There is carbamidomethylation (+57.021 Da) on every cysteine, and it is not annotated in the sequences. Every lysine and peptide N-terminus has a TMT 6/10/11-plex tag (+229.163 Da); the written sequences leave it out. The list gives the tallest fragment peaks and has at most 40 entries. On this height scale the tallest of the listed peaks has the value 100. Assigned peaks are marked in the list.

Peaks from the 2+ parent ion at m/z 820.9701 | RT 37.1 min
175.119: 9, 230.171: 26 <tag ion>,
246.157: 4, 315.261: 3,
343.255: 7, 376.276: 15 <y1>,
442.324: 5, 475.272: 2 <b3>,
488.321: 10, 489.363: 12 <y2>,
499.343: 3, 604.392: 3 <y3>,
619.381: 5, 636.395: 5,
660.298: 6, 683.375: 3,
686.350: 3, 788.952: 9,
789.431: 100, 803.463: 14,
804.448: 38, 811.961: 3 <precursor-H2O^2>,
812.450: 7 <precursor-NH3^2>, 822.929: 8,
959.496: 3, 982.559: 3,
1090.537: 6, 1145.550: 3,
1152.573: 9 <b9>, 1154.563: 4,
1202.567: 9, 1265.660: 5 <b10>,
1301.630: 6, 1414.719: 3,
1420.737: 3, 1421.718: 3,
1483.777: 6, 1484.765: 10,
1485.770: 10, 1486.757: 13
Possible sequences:
#1 SGTFNTTVDIK, 65%
Precursor neutral mass: 1639.926 Da

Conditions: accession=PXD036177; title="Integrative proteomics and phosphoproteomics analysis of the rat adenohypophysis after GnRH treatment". The sample originates from Rattus norvegicus. Experimental condition: material: adenohypophysis; multiplexed conditions: negative control and GnRH (gonadorelin) treated. The digest was prepared with trypsin. Acquisition details: instrument Q Exactive HF, fragmentation HCD.